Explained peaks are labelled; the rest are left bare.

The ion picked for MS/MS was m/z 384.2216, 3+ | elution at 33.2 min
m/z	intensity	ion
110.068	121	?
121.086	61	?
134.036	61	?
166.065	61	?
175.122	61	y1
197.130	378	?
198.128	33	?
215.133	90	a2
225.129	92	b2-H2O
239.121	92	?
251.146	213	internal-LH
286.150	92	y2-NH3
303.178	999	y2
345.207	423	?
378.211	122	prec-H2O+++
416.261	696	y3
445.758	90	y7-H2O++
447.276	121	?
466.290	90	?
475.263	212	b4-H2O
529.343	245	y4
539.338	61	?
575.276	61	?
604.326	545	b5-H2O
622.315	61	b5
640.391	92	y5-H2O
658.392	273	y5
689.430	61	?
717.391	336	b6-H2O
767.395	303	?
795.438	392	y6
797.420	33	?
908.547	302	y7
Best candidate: ELLHEIIQR - almost certain, 99%
Modifications: none
Theoretical neutral mass: 1149.6506 Da
Precursor mass error: -6.6 ppm
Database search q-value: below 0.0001
Precursor neutral mass: 1149.643 Da
Order not fixed by the main ion series: E1-L2

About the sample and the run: Proteolysis was carried out with trypsin.